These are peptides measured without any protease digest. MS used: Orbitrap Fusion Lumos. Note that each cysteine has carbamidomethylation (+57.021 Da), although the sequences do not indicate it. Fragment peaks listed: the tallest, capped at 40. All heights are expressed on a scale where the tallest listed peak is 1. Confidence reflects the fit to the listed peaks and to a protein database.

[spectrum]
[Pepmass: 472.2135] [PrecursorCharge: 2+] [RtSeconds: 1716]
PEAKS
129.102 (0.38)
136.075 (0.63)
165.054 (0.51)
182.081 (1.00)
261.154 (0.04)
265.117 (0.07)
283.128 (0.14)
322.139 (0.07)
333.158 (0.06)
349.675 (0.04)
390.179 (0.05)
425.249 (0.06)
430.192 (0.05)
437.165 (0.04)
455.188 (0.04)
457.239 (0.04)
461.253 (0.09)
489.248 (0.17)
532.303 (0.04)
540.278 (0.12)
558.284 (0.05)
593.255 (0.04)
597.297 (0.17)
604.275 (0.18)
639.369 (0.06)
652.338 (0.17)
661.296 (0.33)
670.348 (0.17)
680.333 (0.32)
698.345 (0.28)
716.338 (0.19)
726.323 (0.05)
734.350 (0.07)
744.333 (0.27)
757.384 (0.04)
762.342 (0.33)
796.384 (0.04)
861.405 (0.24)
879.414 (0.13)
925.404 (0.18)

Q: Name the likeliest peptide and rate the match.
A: {"M[+15.9949]GKGVDGTY": "99%"}

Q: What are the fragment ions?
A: 136.075: imm Y, 182.081: y1, 265.117: y2-H2O, 283.128: y2, 322.139: y3-H2O, 333.158: b3, 390.179: b4, 425.249: b5-CH4SO, 437.165: y4-H2O, 461.253: a5, 489.248: b5, 540.278: b6-CH4SO, 593.255: y6-H2O, 597.297: b7-CH4SO, 604.275: b6, 661.296: b7, 698.345: b8-CH4SO, 734.350: a8, 744.333: b8-H2O, 762.342: b8, 796.384: y8

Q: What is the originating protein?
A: Histone-lysine N-methyltransferase, H3 lysine-36 specific (NSD1, Q96L73, Homo sapiens), residues 1826 to 1834.

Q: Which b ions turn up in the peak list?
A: b3, b4, b5, b6, b7 and b8.

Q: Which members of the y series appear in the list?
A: y1, y2 and y8.

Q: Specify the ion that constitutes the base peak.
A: The peak at m/z 182.081 comes from y1, that is, the last residue (Y), charge 1+.